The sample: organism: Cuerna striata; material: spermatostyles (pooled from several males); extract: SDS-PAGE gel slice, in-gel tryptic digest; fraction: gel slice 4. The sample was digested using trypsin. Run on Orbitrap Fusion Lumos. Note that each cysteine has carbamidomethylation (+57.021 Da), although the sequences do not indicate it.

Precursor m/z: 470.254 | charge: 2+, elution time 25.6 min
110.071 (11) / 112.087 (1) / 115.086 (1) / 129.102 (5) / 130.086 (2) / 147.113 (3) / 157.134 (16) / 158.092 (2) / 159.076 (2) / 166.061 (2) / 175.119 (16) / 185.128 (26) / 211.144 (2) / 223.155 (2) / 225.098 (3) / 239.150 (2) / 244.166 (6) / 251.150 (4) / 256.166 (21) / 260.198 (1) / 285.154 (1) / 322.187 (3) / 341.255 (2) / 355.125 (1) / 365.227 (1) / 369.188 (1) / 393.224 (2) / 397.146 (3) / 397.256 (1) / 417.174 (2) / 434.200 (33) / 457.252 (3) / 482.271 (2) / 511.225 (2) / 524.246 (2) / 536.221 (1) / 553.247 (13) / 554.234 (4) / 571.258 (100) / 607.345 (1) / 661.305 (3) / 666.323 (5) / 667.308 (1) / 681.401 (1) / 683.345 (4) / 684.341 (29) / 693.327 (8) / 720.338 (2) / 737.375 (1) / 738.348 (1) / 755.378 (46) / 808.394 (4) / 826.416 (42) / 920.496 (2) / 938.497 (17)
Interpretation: IAAIHSGDR (confidence 0.99)
Theoretical neutral mass: 938.4934 Da
Intensity explained: 81%
Bonds covered: 6 of 8
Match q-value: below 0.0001
Protein: Cytosol aminopeptidase (g.23115, A0A1B6EK62)
Residues: 442-450
Precursor neutral mass: 938.493 Da
Order not shown by the fragments: S6-D8
Fragment annotation:
mz,ion
110.07,H immonium
112.09,R-NH3 immonium
157.13,a2
158.09,y1-NH3
175.12,y1
185.13,b2
223.16,internal IH-CO
225.10,internal HS
251.15,internal IH
256.17,b3
322.19,internal AIH
369.19,y7-H2O(2+)
393.22,internal AAIH
397.15,internal HSGD
417.17,y4-NH3
434.20,y4
553.25,y5-H2O
554.23,y5-NH3
571.26,y5
684.34,y6
737.38,y7-H2O
738.35,y7-NH3
755.38,y7
826.42,y8